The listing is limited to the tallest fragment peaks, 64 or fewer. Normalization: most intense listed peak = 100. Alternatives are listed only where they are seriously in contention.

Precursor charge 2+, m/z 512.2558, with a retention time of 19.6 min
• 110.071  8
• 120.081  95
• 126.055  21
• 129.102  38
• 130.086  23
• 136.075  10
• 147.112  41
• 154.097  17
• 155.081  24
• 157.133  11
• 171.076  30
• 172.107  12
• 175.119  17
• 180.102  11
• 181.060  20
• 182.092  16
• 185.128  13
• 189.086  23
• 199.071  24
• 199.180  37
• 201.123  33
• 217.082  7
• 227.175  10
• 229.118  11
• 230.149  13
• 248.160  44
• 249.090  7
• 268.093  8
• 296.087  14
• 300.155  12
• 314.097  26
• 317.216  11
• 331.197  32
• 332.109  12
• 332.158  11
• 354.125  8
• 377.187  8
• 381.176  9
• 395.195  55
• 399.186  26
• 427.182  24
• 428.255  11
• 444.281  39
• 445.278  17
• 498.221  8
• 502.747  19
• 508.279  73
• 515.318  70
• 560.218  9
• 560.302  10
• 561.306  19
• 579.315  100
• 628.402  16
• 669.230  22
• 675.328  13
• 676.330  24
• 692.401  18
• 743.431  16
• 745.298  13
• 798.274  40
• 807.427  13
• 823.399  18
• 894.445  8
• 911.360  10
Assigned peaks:
579.315	y(5)
508.279	y(4)
515.318	y(5)-CH4SO
395.195	y(3)
248.160	y(2)
147.112	y(1)
444.281	y(4)-CH4SO
129.102	y(1)-H2O
331.197	y(3)-CH4SO
314.097	b(3)-H2O
199.071	b(2)-H2O
427.182	b(4)-H2O
189.086	a(2)
130.086	y(1)-NH3
561.306	y(5)-H2O
692.401	y(6)
743.431	y(7)-CH4SO
628.402	y(6)-CH4SO
230.149	y(2)-H2O
807.427	y(7)
332.109	b(3)
300.155	int(DLA)
498.221	b(5)-H2O
377.187	y(3)-H2O
217.082	b(2)
Hits:
- ESDLALM[+15.9949]TK (confident)
Modified residues: oxidation on M7
Calculated mass: 1022.4954 Da
Backbone bonds with an ion: 7 of 8
Precursor neutral mass: 1022.497 Da
Order taken from the database: E1-S2

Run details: Cleaved with trypsin. Measured on Q Exactive (HCD).